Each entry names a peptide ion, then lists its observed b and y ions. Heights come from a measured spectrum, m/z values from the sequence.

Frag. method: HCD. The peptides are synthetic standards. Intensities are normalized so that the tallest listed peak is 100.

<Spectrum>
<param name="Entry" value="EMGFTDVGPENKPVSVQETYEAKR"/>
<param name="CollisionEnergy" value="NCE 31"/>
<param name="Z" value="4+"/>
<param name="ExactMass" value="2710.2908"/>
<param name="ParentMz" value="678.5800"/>
<msms>
<ion mz="175.119" intensity="28" ann="y1"/>
<ion mz="261.090" intensity="18" ann="b2"/>
<ion mz="303.214" intensity="4" ann="y2"/>
<ion mz="318.112" intensity="10" ann="b3"/>
<ion mz="333.682" intensity="5" ann="y5++"/>
<ion mz="374.251" intensity="19" ann="y3"/>
<ion mz="384.206" intensity="20" ann="y6++"/>
<ion mz="448.727" intensity="11" ann="y7++"/>
<ion mz="469.581" intensity="4" ann="y12+++"/>
<ion mz="503.294" intensity="22" ann="y4"/>
<ion mz="512.757" intensity="19" ann="y8++"/>
<ion mz="550.293" intensity="8" ann="y14+++"/>
<ion mz="562.291" intensity="8" ann="y9++"/>
<ion mz="593.307" intensity="4" ann="y15+++"/>
<ion mz="605.807" intensity="17" ann="y10++"/>
<ion mz="625.658" intensity="42" ann="y16+++"/>
<ion mz="644.666" intensity="100" ann="y17+++"/>
<ion mz="655.341" intensity="5" ann="y11++"/>
<ion mz="666.357" intensity="44" ann="y5"/>
<ion mz="677.688" intensity="42" ann="y18+++"/>
<ion mz="703.867" intensity="57" ann="y12++"/>
<ion mz="716.031" intensity="33" ann="y19+++"/>
<ion mz="749.713" intensity="50" ann="y20+++"/>
<ion mz="767.405" intensity="57" ann="y6"/>
<ion mz="767.915" intensity="12" ann="y13++"/>
<ion mz="798.736" intensity="5" ann="y21+++"/>
<ion mz="817.743" intensity="12" ann="y22+++"/>
<ion mz="824.936" intensity="17" ann="y14++"/>
<ion mz="889.458" intensity="9" ann="y15++"/>
<ion mz="896.447" intensity="57" ann="y7"/>
<ion mz="937.984" intensity="40" ann="y16++"/>
<ion mz="966.495" intensity="98" ann="y17++"/>
<ion mz="1016.029" intensity="18" ann="y18++"/>
<ion mz="1024.506" intensity="47" ann="y8"/>
<ion mz="1073.542" intensity="10" ann="y19++"/>
<ion mz="1210.606" intensity="13" ann="y10"/>
<ion mz="1406.727" intensity="26" ann="y12"/>
</msms>
</Spectrum>

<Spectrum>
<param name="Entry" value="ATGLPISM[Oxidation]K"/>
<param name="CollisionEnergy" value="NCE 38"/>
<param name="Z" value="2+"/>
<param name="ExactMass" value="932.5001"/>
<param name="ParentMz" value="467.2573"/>
<msms>
<ion mz="147.113" intensity="46" ann="y1"/>
<ion mz="173.092" intensity="32" ann="b2"/>
<ion mz="230.114" intensity="16" ann="b3"/>
<ion mz="294.148" intensity="26" ann="y2"/>
<ion mz="296.162" intensity="32" ann="y5++"/>
<ion mz="381.180" intensity="80" ann="y3"/>
<ion mz="440.250" intensity="4" ann="b5"/>
<ion mz="494.264" intensity="16" ann="y4"/>
<ion mz="591.317" intensity="100" ann="y5"/>
<ion mz="761.423" intensity="9" ann="y7"/>
</msms>
</Spectrum>

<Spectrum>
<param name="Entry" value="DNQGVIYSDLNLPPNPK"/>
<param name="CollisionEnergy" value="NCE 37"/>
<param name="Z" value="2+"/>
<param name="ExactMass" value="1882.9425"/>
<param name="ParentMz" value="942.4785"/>
<msms>
<ion mz="147.113" intensity="3" ann="y1"/>
<ion mz="230.077" intensity="11" ann="b2"/>
<ion mz="244.166" intensity="12" ann="y2"/>
<ion mz="358.136" intensity="6" ann="b3"/>
<ion mz="358.208" intensity="3" ann="y3"/>
<ion mz="415.157" intensity="21" ann="b4"/>
<ion mz="455.261" intensity="12" ann="y4"/>
<ion mz="514.226" intensity="6" ann="b5"/>
<ion mz="552.314" intensity="100" ann="y5"/>
<ion mz="665.398" intensity="3" ann="y6"/>
<ion mz="892.525" intensity="2" ann="y8"/>
<ion mz="1094.584" intensity="2" ann="y10"/>
<ion mz="1257.647" intensity="6" ann="y11"/>
<ion mz="1332.643" intensity="3" ann="b12"/>
<ion mz="1370.731" intensity="6" ann="y12"/>
</msms>
</Spectrum>

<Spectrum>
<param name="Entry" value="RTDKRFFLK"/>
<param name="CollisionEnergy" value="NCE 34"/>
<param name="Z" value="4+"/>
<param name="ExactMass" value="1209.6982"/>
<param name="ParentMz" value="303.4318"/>
<msms>
<ion mz="147.113" intensity="85" ann="y1"/>
<ion mz="219.798" intensity="4" ann="b5+++"/>
<ion mz="258.156" intensity="35" ann="b2"/>
<ion mz="260.197" intensity="27" ann="y2"/>
<ion mz="329.193" intensity="50" ann="b5++"/>
<ion mz="355.721" intensity="5" ann="y5++"/>
<ion mz="373.183" intensity="100" ann="b3"/>
<ion mz="402.727" intensity="17" ann="b6++"/>
<ion mz="407.265" intensity="7" ann="y3"/>
<ion mz="476.262" intensity="9" ann="b7++"/>
<ion mz="501.278" intensity="15" ann="b4"/>
<ion mz="554.334" intensity="4" ann="y4"/>
<ion mz="710.435" intensity="6" ann="y5"/>
</msms>
</Spectrum>

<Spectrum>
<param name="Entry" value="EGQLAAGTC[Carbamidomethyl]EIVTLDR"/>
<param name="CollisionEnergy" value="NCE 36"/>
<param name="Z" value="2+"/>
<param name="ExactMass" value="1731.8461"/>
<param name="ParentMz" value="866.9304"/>
<msms>
<ion mz="175.119" intensity="69" ann="y1"/>
<ion mz="187.071" intensity="3" ann="b2"/>
<ion mz="290.146" intensity="14" ann="y2"/>
<ion mz="315.130" intensity="70" ann="b3"/>
<ion mz="403.230" intensity="12" ann="y3"/>
<ion mz="428.214" intensity="8" ann="b4"/>
<ion mz="499.251" intensity="7" ann="b5"/>
<ion mz="504.278" intensity="33" ann="y4"/>
<ion mz="603.346" intensity="25" ann="y5"/>
<ion mz="716.430" intensity="23" ann="y6"/>
<ion mz="845.473" intensity="13" ann="y7"/>
<ion mz="1005.503" intensity="28" ann="y8"/>
<ion mz="1106.551" intensity="18" ann="y9"/>
<ion mz="1163.573" intensity="100" ann="y10"/>
<ion mz="1234.610" intensity="93" ann="y11"/>
<ion mz="1305.647" intensity="60" ann="y12"/>
<ion mz="1418.731" intensity="11" ann="y13"/>
</msms>
</Spectrum>

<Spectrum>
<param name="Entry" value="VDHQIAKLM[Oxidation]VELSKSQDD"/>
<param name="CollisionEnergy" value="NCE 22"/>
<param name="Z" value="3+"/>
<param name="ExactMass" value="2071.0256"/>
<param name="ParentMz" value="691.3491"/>
<msms>
<ion mz="134.045" intensity="24" ann="y1"/>
<ion mz="215.103" intensity="6" ann="b2"/>
<ion mz="249.072" intensity="20" ann="y2"/>
<ion mz="352.162" intensity="63" ann="b3"/>
<ion mz="377.130" intensity="7" ann="y3"/>
<ion mz="453.264" intensity="10" ann="b8++"/>
<ion mz="464.162" intensity="16" ann="y4"/>
<ion mz="480.220" intensity="45" ann="b4"/>
<ion mz="526.781" intensity="50" ann="b9++"/>
<ion mz="576.316" intensity="60" ann="b10++"/>
<ion mz="584.264" intensity="8" ann="y10++"/>
<ion mz="592.257" intensity="16" ann="y5"/>
<ion mz="593.304" intensity="40" ann="b5"/>
<ion mz="640.837" intensity="56" ann="b11++"/>
<ion mz="664.341" intensity="42" ann="b6"/>
<ion mz="679.289" intensity="43" ann="y6"/>
<ion mz="697.379" intensity="41" ann="b12++"/>
<ion mz="704.853" intensity="19" ann="y12++"/>
<ion mz="740.372" intensity="84" ann="y13++"/>
<ion mz="792.373" intensity="47" ann="y7"/>
<ion mz="796.914" intensity="100" ann="y14++"/>
<ion mz="804.943" intensity="13" ann="b14++"/>
<ion mz="848.459" intensity="13" ann="b15++"/>
<ion mz="860.943" intensity="84" ann="y15++"/>
<ion mz="912.488" intensity="17" ann="b16++"/>
<ion mz="921.416" intensity="40" ann="y8"/>
<ion mz="929.472" intensity="16" ann="y16++"/>
<ion mz="1020.484" intensity="34" ann="y9"/>
</msms>
</Spectrum>

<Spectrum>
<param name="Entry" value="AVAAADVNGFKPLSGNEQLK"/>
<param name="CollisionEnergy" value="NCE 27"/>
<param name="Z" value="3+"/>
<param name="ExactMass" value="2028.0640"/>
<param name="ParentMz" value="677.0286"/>
<msms>
<ion mz="147.113" intensity="5" ann="y1"/>
<ion mz="171.113" intensity="34" ann="b2"/>
<ion mz="242.150" intensity="19" ann="b3"/>
<ion mz="260.197" intensity="3" ann="y2"/>
<ion mz="313.187" intensity="7" ann="b4"/>
<ion mz="493.269" intensity="4" ann="y9++"/>
<ion mz="557.317" intensity="4" ann="y10++"/>
<ion mz="716.383" intensity="11" ann="y13++"/>
<ion mz="765.917" intensity="11" ann="y14++"/>
<ion mz="775.394" intensity="8" ann="y7"/>
<ion mz="823.431" intensity="17" ann="y15++"/>
<ion mz="858.949" intensity="35" ann="y16++"/>
<ion mz="894.468" intensity="38" ann="y17++"/>
<ion mz="929.987" intensity="100" ann="y18++"/>
<ion mz="985.531" intensity="17" ann="y9"/>
</msms>
</Spectrum>

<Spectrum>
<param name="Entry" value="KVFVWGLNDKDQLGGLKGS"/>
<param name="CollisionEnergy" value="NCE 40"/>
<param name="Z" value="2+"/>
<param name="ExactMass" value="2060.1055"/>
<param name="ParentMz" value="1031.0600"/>
<msms>
<ion mz="228.171" intensity="28" ann="b2"/>
<ion mz="291.166" intensity="100" ann="y3"/>
<ion mz="375.239" intensity="42" ann="b3"/>
<ion mz="404.250" intensity="9" ann="y4"/>
<ion mz="461.272" intensity="5" ann="y5"/>
<ion mz="474.307" intensity="27" ann="b4"/>
<ion mz="518.293" intensity="27" ann="y6"/>
<ion mz="631.377" intensity="10" ann="y7"/>
<ion mz="717.408" intensity="10" ann="b6"/>
<ion mz="759.436" intensity="9" ann="y8"/>
<ion mz="874.463" intensity="12" ann="y9"/>
<ion mz="1002.558" intensity="10" ann="y10"/>
<ion mz="1059.562" intensity="7" ann="b9"/>
<ion mz="1117.585" intensity="7" ann="y11"/>
<ion mz="1231.628" intensity="7" ann="y12"/>
<ion mz="1401.733" intensity="5" ann="y14"/>
</msms>
</Spectrum>

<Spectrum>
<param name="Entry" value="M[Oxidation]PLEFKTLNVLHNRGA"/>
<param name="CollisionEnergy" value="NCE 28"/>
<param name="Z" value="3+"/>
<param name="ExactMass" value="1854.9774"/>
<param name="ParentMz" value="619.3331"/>
<msms>
<ion mz="245.095" intensity="24" ann="b2"/>
<ion mz="277.643" intensity="21" ann="y5++"/>
<ion mz="303.178" intensity="2" ann="y3"/>
<ion mz="334.185" intensity="22" ann="y6++"/>
<ion mz="358.180" intensity="28" ann="b3"/>
<ion mz="383.720" intensity="9" ann="y7++"/>
<ion mz="417.220" intensity="29" ann="y4"/>
<ion mz="432.220" intensity="3" ann="b7++"/>
<ion mz="440.741" intensity="14" ann="y8++"/>
<ion mz="487.222" intensity="12" ann="b4"/>
<ion mz="488.762" intensity="8" ann="b8++"/>
<ion mz="497.283" intensity="11" ann="y9++"/>
<ion mz="545.784" intensity="6" ann="b9++"/>
<ion mz="547.807" intensity="37" ann="y10++"/>
<ion mz="554.279" intensity="100" ann="y5"/>
<ion mz="595.318" intensity="22" ann="b10++"/>
<ion mz="611.854" intensity="25" ann="y11++"/>
<ion mz="634.291" intensity="7" ann="b5"/>
<ion mz="651.860" intensity="11" ann="b11++"/>
<ion mz="667.363" intensity="58" ann="y6"/>
<ion mz="685.389" intensity="58" ann="y12++"/>
<ion mz="720.389" intensity="6" ann="b12++"/>
<ion mz="749.910" intensity="62" ann="y13++"/>
<ion mz="762.385" intensity="3" ann="b6"/>
<ion mz="766.432" intensity="13" ann="y7"/>
<ion mz="806.452" intensity="53" ann="y14++"/>
<ion mz="854.978" intensity="41" ann="y15++"/>
<ion mz="863.433" intensity="3" ann="b7"/>
<ion mz="880.475" intensity="17" ann="y8"/>
<ion mz="993.559" intensity="4" ann="y9"/>
<ion mz="1090.560" intensity="3" ann="b9"/>
<ion mz="1094.607" intensity="8" ann="y10"/>
</msms>
</Spectrum>

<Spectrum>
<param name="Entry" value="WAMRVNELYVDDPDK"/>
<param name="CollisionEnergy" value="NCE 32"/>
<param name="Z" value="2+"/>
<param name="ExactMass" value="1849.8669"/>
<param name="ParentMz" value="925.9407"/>
<msms>
<ion mz="147.113" intensity="18" ann="y1"/>
<ion mz="258.124" intensity="2" ann="b2"/>
<ion mz="262.140" intensity="14" ann="y2"/>
<ion mz="359.193" intensity="100" ann="y3"/>
<ion mz="474.219" intensity="21" ann="y4"/>
<ion mz="589.246" intensity="11" ann="y5"/>
<ion mz="688.315" intensity="11" ann="y6"/>
<ion mz="797.383" intensity="2" ann="y13++"/>
<ion mz="851.378" intensity="9" ann="y7"/>
<ion mz="887.419" intensity="15" ann="b7"/>
<ion mz="1000.503" intensity="17" ann="b8"/>
<ion mz="1163.567" intensity="17" ann="b9"/>
<ion mz="1262.635" intensity="11" ann="b10"/>
<ion mz="1306.616" intensity="3" ann="y11"/>
<ion mz="1377.662" intensity="26" ann="b11"/>
<ion mz="1492.689" intensity="46" ann="b12"/>
</msms>
</Spectrum>

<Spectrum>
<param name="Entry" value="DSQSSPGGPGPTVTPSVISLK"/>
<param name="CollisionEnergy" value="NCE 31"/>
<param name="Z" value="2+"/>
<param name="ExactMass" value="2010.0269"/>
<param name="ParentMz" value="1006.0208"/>
<msms>
<ion mz="147.113" intensity="11" ann="y1"/>
<ion mz="203.066" intensity="4" ann="b2"/>
<ion mz="260.197" intensity="8" ann="y2"/>
<ion mz="331.125" intensity="8" ann="b3"/>
<ion mz="347.229" intensity="31" ann="y3"/>
<ion mz="418.157" intensity="6" ann="b4"/>
<ion mz="460.313" intensity="19" ann="y4"/>
<ion mz="505.189" intensity="4" ann="b5"/>
<ion mz="559.381" intensity="4" ann="y5"/>
<ion mz="571.345" intensity="8" ann="y11++"/>
<ion mz="599.856" intensity="2" ann="y12++"/>
<ion mz="646.413" intensity="2" ann="y6"/>
<ion mz="648.382" intensity="25" ann="y13++"/>
<ion mz="659.263" intensity="1" ann="b7"/>
<ion mz="676.893" intensity="15" ann="y14++"/>
<ion mz="705.404" intensity="2" ann="y15++"/>
<ion mz="716.285" intensity="5" ann="b8"/>
<ion mz="743.466" intensity="66" ann="y7"/>
<ion mz="753.930" intensity="100" ann="y16++"/>
<ion mz="797.446" intensity="10" ann="y17++"/>
<ion mz="813.337" intensity="1" ann="b9"/>
<ion mz="844.514" intensity="49" ann="y8"/>
<ion mz="943.582" intensity="10" ann="y9"/>
<ion mz="1044.630" intensity="4" ann="y10"/>
<ion mz="1141.683" intensity="28" ann="y11"/>
<ion mz="1167.528" intensity="1" ann="b13"/>
<ion mz="1198.704" intensity="14" ann="y12"/>
<ion mz="1268.575" intensity="1" ann="b14"/>
<ion mz="1295.757" intensity="42" ann="y13"/>
<ion mz="1352.778" intensity="15" ann="y14"/>
<ion mz="1409.800" intensity="10" ann="y15"/>
<ion mz="1506.853" intensity="41" ann="y16"/>
<ion mz="1593.885" intensity="3" ann="y17"/>
<ion mz="1680.917" intensity="2" ann="y18"/>
</msms>
</Spectrum>

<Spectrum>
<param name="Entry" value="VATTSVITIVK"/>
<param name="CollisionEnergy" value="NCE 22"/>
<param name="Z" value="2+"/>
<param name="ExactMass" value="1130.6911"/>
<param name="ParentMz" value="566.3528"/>
<msms>
<ion mz="147.113" intensity="12" ann="y1"/>
<ion mz="171.113" intensity="95" ann="b2"/>
<ion mz="246.181" intensity="9" ann="y2"/>
<ion mz="272.160" intensity="31" ann="b3"/>
<ion mz="359.265" intensity="6" ann="y3"/>
<ion mz="373.208" intensity="8" ann="b4"/>
<ion mz="380.252" intensity="1" ann="y7++"/>
<ion mz="430.776" intensity="3" ann="y8++"/>
<ion mz="460.240" intensity="7" ann="b5"/>
<ion mz="460.313" intensity="19" ann="y4"/>
<ion mz="481.300" intensity="61" ann="y9++"/>
<ion mz="516.819" intensity="5" ann="y10++"/>
<ion mz="559.309" intensity="6" ann="b6"/>
<ion mz="573.397" intensity="30" ann="y5"/>
<ion mz="672.465" intensity="23" ann="y6"/>
<ion mz="759.497" intensity="54" ann="y7"/>
<ion mz="773.440" intensity="1" ann="b8"/>
<ion mz="860.545" intensity="43" ann="y8"/>
<ion mz="886.524" intensity="1" ann="b9"/>
<ion mz="961.593" intensity="100" ann="y9"/>
<ion mz="985.593" intensity="2" ann="b10"/>
<ion mz="1032.630" intensity="20" ann="y10"/>
</msms>
</Spectrum>

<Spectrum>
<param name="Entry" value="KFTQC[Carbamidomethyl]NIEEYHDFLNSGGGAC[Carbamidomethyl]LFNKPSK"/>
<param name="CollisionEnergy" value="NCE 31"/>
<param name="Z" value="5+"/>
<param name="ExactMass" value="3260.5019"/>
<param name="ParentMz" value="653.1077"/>
<msms>
<ion mz="147.113" intensity="20" ann="y1"/>
<ion mz="234.145" intensity="18" ann="y2"/>
<ion mz="253.142" intensity="12" ann="b4++"/>
<ion mz="276.171" intensity="18" ann="b2"/>
<ion mz="331.198" intensity="92" ann="y3"/>
<ion mz="333.157" intensity="10" ann="b5++"/>
<ion mz="360.706" intensity="8" ann="y6++"/>
<ion mz="374.531" intensity="5" ann="y10+++"/>
<ion mz="377.218" intensity="17" ann="b3"/>
<ion mz="390.179" intensity="10" ann="b6++"/>
<ion mz="393.538" intensity="8" ann="y11+++"/>
<ion mz="417.248" intensity="8" ann="y7++"/>
<ion mz="441.556" intensity="6" ann="y13+++"/>
<ion mz="446.721" intensity="13" ann="b7++"/>
<ion mz="459.293" intensity="21" ann="y4"/>
<ion mz="497.263" intensity="49" ann="y8++"/>
<ion mz="505.277" intensity="28" ann="b4"/>
<ion mz="532.781" intensity="21" ann="y9++"/>
<ion mz="561.292" intensity="50" ann="y10++"/>
<ion mz="573.336" intensity="39" ann="y5"/>
<ion mz="589.803" intensity="92" ann="y11++"/>
<ion mz="618.314" intensity="100" ann="y12++"/>
<ion mz="650.316" intensity="6" ann="y18+++"/>
<ion mz="661.830" intensity="81" ann="y13++"/>
<ion mz="665.308" intensity="21" ann="b5"/>
<ion mz="676.304" intensity="6" ann="b16+++"/>
<ion mz="704.670" intensity="6" ann="y19+++"/>
<ion mz="718.851" intensity="32" ann="y14++"/>
<ion mz="720.404" intensity="64" ann="y6"/>
<ion mz="725.825" intensity="6" ann="b11++"/>
<ion mz="747.685" intensity="7" ann="y20+++"/>
<ion mz="779.350" intensity="87" ann="b6"/>
<ion mz="783.338" intensity="55" ann="b12++"/>
<ion mz="790.699" intensity="28" ann="y21+++"/>
<ion mz="833.488" intensity="32" ann="y7"/>
<ion mz="856.872" intensity="59" ann="b13++"/>
<ion mz="892.435" intensity="12" ann="b7"/>
<ion mz="906.441" intensity="10" ann="y17++"/>
<ion mz="913.414" intensity="28" ann="b14++"/>
<ion mz="970.436" intensity="19" ann="b15++"/>
<ion mz="993.519" intensity="33" ann="y8"/>
<ion mz="1121.577" intensity="8" ann="y10"/>
<ion mz="1178.599" intensity="8" ann="y11"/>
<ion mz="1313.583" intensity="6" ann="b10"/>
</msms>
</Spectrum>

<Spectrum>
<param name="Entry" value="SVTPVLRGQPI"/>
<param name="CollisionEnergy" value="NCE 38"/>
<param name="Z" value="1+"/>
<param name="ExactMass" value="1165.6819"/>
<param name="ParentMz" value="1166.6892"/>
<msms>
<ion mz="132.102" intensity="21" ann="y1"/>
<ion mz="187.108" intensity="89" ann="b2"/>
<ion mz="229.155" intensity="100" ann="y2"/>
<ion mz="288.155" intensity="98" ann="b3"/>
<ion mz="385.208" intensity="28" ann="b4"/>
<ion mz="484.277" intensity="65" ann="b5"/>
<ion mz="570.336" intensity="43" ann="y5"/>
<ion mz="597.361" intensity="22" ann="b6"/>
<ion mz="683.420" intensity="26" ann="y6"/>
<ion mz="753.462" intensity="93" ann="b7"/>
<ion mz="782.488" intensity="36" ann="y7"/>
<ion mz="810.483" intensity="33" ann="b8"/>
<ion mz="879.541" intensity="54" ann="y8"/>
<ion mz="938.542" intensity="32" ann="b9"/>
<ion mz="1035.595" intensity="14" ann="b10"/>
</msms>
</Spectrum>